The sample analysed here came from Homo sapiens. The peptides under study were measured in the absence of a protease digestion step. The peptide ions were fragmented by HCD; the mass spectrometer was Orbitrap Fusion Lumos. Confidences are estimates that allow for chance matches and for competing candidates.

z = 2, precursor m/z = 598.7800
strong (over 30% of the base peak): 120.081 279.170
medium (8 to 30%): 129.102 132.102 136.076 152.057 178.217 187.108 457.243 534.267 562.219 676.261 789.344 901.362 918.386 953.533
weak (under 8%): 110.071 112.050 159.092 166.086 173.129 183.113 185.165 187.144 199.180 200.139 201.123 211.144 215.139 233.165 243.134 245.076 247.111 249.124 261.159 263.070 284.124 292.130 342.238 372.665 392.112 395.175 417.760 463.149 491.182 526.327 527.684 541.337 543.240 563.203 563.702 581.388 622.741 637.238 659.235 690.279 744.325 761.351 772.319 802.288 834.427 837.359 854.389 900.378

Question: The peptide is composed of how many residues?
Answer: Residues: 10.

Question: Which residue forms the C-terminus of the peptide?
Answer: Leucine or isoleucine, L/I.

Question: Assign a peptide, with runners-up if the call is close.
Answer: VM[Oxidation]DEANLEFL
Probability correct: 99%

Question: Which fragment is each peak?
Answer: 120.081 -> imm F, 132.102 -> y(1), 183.113 -> b(2)-CH4SO, 215.139 -> internal LE-CO, 243.134 -> internal LE, 245.076 -> internal DE, 247.111 -> b(2), 261.159 -> y(2)-H2O, 263.070 -> internal M[Oxidation]D, 279.170 -> y(2), 392.112 -> internal M[Oxidation]DE, 463.149 -> internal M[Oxidation]DEA, 491.182 -> b(4), 562.219 -> b(5), 659.235 -> b(6)-NH3, 676.261 -> b(6), 761.351 -> a(7), 772.319 -> b(7)-NH3, 789.344 -> b(7), 854.389 -> b(8)-CH4SO, 900.378 -> b(8)-H2O, 901.362 -> b(8)-NH3, 918.386 -> b(8)

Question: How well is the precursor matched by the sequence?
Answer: Using the theoretical m/z of 598.7788, one obtains an error of +2.0 ppm.